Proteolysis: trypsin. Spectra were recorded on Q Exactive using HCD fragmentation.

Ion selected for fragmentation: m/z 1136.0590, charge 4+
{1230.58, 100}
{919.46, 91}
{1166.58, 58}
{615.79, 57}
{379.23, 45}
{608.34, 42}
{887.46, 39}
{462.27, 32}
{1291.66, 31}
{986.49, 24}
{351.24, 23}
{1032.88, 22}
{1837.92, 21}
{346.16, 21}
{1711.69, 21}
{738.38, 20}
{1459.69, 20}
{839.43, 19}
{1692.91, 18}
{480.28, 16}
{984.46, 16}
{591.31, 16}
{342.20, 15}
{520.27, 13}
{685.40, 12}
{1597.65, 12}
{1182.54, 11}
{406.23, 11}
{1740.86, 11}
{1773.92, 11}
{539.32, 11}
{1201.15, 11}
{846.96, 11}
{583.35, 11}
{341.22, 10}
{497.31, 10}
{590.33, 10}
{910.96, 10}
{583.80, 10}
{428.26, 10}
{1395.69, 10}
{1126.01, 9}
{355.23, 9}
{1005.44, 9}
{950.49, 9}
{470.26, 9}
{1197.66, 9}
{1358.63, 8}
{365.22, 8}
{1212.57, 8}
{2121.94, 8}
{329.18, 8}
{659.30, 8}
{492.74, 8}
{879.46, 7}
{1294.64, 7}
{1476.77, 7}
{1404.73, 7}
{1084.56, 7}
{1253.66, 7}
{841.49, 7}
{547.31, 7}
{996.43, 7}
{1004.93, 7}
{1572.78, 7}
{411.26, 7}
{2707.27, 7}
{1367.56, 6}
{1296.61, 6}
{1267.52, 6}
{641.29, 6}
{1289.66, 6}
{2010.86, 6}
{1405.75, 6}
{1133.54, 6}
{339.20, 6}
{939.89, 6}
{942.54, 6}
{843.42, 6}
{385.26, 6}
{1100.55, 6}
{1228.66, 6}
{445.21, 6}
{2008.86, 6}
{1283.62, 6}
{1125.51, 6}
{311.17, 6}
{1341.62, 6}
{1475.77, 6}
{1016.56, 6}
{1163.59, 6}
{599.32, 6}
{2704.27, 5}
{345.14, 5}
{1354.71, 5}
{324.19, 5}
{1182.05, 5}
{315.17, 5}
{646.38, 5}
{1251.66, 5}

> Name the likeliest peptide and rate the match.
{"YKYWTDM[Oxidation]DFTTENPSLIQIVELPPAITQPM[Oxidation]FTFANTGTK": "99%"}

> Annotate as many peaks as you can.
406.23 = y4, 520.27 = y5, 591.31 = y6, 738.38 = y7, 839.43 = y8, 986.49 = y9, 1133.54 = y10, 1230.58 = y11, 615.79 = y11²⁺, 1358.63 = y12, 1459.69 = y13, 1572.78 = y14, 1740.86 = y16, 1837.92 = y17, 919.46 = y17²⁺, 1367.56 = b10, 1597.65 = b12, 1711.69 = b13, 2008.86 = b16, 1004.93 = b16²⁺, 2121.94 = b17, 1125.51 = b18²⁺, 1182.05 = b19²⁺, 2704.27 = b22, 1166.58 = y11-CH4SO, 1212.57 = y11-H2O, 583.80 = y11-CH4SO²⁺, 1294.64 = y12-CH4SO, 1341.62 = y12-NH3, 1395.69 = y13-CH4SO, 1773.92 = y17-CH4SO, 887.46 = y17-CH4SO²⁺, 910.96 = y17-NH3²⁺, 996.43 = b16-NH3²⁺, 324.19 = IVE-H2O internal, 341.22 = QIV internal, 342.20 = IVE internal, 345.14 = TEN internal, 355.23 = LIQ internal, 379.23 = LPPA internal, 411.26 = PSLI internal, 470.26 = QIVE internal, 480.28 = PPAIT internal, 539.32 = PSLIQ internal, 608.34 = PPAITQ internal, 1005.44 = b16²⁺ iso1, 1126.01 = b18²⁺ iso1, 1182.54 = b19²⁺ iso1

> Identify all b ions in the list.
b10, b12, b13, b16, b17, b18, b19 and b22.

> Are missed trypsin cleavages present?
The number of missed sites is 1: after K2.

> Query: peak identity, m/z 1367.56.
m/z 1367.56 is labelled b10, which refers to the first 10 residues (YKYWTDMDFT), charge 1+.

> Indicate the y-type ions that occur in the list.
y4, y5, y6, y7, y8, y9, y10, y11, y12, y13, y14, y16 and y17.